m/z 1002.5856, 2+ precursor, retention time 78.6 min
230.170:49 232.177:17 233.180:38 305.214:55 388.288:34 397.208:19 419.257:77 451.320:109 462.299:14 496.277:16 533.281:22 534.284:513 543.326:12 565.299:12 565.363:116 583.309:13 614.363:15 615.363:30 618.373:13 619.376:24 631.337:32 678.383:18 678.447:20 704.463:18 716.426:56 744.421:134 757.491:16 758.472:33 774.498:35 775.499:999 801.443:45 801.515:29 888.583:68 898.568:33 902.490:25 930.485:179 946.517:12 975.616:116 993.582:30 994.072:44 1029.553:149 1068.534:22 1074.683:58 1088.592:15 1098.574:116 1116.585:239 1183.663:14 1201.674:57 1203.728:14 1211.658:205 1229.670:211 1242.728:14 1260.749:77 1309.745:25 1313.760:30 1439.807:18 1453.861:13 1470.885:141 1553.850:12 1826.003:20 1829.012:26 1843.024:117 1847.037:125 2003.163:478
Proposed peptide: [TMTpro]-NDPIGEVSIPLNK[TMTpro]
Estimated probability: 99%
Molecular formula: C77[13C]14H152N18[15N]4O27
Monoisotopic mass: 2003.1548 Da
Share of listed intensity explained: 76%
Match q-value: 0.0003
Protein: Synaptotagmin-7 (Syt7, Q62747)
Location: 232-244
Taxon: Rattus norvegicus
Observed mass: 2003.157 Da
Assigned peaks: 451.32 -> y1+; 565.36 -> y2+; 678.45 -> y3+; 775.50 -> y4+; 888.58 -> y5+; 975.62 -> y6+; 1074.68 -> y7+; 1203.73 -> y8+; 1260.75 -> y9+; 1470.89 -> y11+; 419.26 -> b1+; 534.28 -> b2+; 631.34 -> b3+; 744.42 -> b4+; 801.44 -> b5+; 930.49 -> b6+; 1029.55 -> b7+; 1116.59 -> b8+; 1229.67 -> b9+; 1439.81 -> b11+; 1553.85 -> b12+; 757.49 -> y4-H2O+; 758.47 -> y4-NH3+; 1242.73 -> y9-H2O+; 1453.86 -> y11-NH3+; 1098.57 -> b8-H2O+; 1211.66 -> b9-H2O+; 716.43 -> a4+; 902.49 -> a6+; 1088.59 -> a8+; 1201.67 -> a9+; 993.58 -> parent-H2O++; 994.07 -> parent-NH3++; 397.21 -> PIGE internal; 496.28 -> PIGEV internal; 583.31 -> PIGEVS internal; 305.21 -> cleaved tag

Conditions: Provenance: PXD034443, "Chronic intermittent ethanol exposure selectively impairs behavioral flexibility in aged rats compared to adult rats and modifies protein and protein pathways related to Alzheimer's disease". Origin (species): Rattus norvegicus. For digestion, trypsin was used. Acquisition was done on Q Exactive HF.